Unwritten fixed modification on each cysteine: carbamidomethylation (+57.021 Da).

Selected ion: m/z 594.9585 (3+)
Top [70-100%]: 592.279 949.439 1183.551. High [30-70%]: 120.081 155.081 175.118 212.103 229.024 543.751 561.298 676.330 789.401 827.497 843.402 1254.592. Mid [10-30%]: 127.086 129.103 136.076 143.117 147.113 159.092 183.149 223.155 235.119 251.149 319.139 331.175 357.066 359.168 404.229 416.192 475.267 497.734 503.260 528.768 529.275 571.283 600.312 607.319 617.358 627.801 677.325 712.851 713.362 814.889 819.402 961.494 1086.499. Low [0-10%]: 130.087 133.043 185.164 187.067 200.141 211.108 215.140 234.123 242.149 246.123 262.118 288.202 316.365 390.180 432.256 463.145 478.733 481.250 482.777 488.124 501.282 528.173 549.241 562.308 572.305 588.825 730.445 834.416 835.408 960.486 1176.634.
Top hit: PGGFGIAPHCLDEGTVR (confidence 99%)
Molecular formula: C77H119N23O24S
Share of listed intensity explained: 63%
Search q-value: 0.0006
Organism: Homo sapiens
Observed mass: 1781.854 Da
Marked peaks:
- imm F, 120.081
- a2, 127.086
- imm C(cam), 133.043
- b2, 155.081
- y1, 175.118
- b3, 212.103
- internal PH, 235.119
- internal GIA, 242.149
- internal GGF, 262.118
- internal GGFG, 319.139
- a4, 331.175
- b4, 359.168
- b5, 416.192
- y4, 432.256
- b10 2+, 497.734
- a6, 501.282
- b6, 529.275
- y9 2+, 543.751
- y5, 561.298
- y10 2+, 592.279
- b7, 600.312
- y11 2+, 627.801
- y6, 676.330
- y13 2+, 712.851
- y7, 789.401
- y15 2+, 814.889
- b9, 834.416
- y16 2+, 843.402
- y8, 949.439
- y9, 1086.499
- y10, 1183.551
- y11, 1254.592

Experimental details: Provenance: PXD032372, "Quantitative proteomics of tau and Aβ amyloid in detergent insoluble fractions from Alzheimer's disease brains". Sample origin: Homo sapiens. Experimental condition: material: frontal cortex; clinical group: Alzheimer's disease. enzyme=trypsin. Acquisition details: instrument Orbitrap Eclipse, fragmentation HCD.